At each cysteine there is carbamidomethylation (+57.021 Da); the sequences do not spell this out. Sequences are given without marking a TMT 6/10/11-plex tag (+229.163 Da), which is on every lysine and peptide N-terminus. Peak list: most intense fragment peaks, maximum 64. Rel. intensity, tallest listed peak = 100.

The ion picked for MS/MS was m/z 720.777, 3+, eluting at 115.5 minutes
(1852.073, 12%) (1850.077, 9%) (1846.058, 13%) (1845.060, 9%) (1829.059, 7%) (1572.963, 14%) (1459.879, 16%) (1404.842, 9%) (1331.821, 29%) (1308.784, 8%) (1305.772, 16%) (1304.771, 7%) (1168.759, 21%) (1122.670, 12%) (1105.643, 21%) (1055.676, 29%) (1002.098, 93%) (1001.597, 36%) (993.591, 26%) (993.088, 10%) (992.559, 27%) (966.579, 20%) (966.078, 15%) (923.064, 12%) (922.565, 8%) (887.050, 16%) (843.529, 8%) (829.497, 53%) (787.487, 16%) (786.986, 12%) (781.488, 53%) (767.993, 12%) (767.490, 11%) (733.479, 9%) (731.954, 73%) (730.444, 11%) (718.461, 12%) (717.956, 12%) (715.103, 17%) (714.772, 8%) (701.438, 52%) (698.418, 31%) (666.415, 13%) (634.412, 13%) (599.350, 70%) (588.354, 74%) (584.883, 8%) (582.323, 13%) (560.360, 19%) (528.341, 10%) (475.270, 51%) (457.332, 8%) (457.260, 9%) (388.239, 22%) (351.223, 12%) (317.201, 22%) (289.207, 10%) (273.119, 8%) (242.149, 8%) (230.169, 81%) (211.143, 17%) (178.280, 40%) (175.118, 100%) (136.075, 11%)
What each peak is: 175.118 y1 +R, 599.350 y5, 698.418 y6 +V, 1055.676 y7 +K, 528.341 y7 2+, 1168.759 y8 +L, 584.883 y8 2+, 1331.821 y9 +Y, 666.415 y9 2+, 1459.879 y10 +Q, 730.444 y10 2+, 1572.963 y11 +L, 786.986 y11 2+, 843.529 y12 2+ +I, 887.050 y13 2+ +S, 922.565 y14 2+ +A, 317.201 b1 +S, 388.239 b2 +A, 475.270 b3 +S, 588.354 b4 +I, 701.438 b5 +L, 829.497 b6 +Q, 992.559 b7 +Y, 1105.643 b8 +L, 731.954 b9 2+ +K, 781.488 b10 2+ +V, 273.119 y2-NH3, 582.323 y5-NH3, 457.260 b3-H2O, 289.207 a1, 560.360 a4, 714.772 parent-H2O 3+, 715.103 parent-NH3 3+, 211.143 internal PL, 242.149 internal LQ, 457.332 internal KV, 634.412 internal YLK, 733.479 internal YLKV, 136.075 immonium Y, 230.169 intact tag, 787.487 y11 2+ isotope, 923.064 y14 2+ isotope
Peptide matches:
#1 SASILQYLKVPLVDR 99%
Modifications: only the fixed ones
Theoretical neutral mass: 2159.3084 Da
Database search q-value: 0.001
Source protein: Coagulation factor IX (F9, P19540)
Location: 356-370
Observed mass: 2159.309 Da

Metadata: Species in the dataset: Canis lupus familiaris and Angiostrongylus vasorum. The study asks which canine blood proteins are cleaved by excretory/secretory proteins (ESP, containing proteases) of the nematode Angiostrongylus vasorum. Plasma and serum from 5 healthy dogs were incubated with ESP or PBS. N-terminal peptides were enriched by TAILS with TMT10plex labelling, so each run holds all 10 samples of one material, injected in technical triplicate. Sample details: material: plasma (citrate); health: healthy; tmt channels: Angiostrongylus vasorum ESP-treated and PBS control, 5 dogs each; extract: post-polymer N-terminal peptides (TAILS). Proteolysis: trypsin. These are HCD spectra acquired on Orbitrap Fusion Lumos.